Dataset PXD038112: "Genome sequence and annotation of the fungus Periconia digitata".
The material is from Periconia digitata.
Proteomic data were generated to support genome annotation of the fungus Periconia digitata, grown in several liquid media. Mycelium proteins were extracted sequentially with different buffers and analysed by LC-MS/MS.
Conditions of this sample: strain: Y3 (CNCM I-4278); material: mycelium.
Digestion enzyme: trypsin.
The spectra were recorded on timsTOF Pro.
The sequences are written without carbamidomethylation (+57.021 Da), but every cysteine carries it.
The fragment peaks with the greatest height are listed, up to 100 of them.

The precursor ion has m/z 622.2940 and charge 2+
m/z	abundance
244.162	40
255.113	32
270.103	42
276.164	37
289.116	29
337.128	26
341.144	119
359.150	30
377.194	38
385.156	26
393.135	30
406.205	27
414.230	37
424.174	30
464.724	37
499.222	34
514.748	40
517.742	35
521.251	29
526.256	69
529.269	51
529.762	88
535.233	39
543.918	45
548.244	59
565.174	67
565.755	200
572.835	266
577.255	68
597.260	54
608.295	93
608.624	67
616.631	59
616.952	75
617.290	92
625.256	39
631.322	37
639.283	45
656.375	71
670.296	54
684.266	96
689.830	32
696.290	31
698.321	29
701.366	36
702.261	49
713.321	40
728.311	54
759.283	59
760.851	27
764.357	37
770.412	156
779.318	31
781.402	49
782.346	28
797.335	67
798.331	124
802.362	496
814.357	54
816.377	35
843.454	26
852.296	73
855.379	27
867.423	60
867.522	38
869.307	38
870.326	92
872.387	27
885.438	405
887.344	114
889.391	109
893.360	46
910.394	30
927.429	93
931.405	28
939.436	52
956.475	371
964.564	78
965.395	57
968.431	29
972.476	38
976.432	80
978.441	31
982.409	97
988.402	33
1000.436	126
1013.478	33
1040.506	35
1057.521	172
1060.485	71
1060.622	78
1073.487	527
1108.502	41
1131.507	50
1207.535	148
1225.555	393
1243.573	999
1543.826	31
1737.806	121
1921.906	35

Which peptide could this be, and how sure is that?
* DATADNNGQIPK | 0.99

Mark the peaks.
244.162 y2 | 270.103 b3-H2O | 341.144 b4-H2O | 359.150 b4 | 377.194 y7-NH3^2 | 529.269 y10^2 | 656.375 y6 | 684.266 b7-H2O | 702.261 b7 | 759.283 b8 | 770.412 y7 | 867.423 y8-H2O | 870.326 b9-NH3 | 885.438 y8 | 887.344 b9 | 939.436 y9-NH3 | 956.475 y9 | 982.409 b10-H2O | 1000.436 b10 | 1040.506 y10-NH3 | 1057.521 y10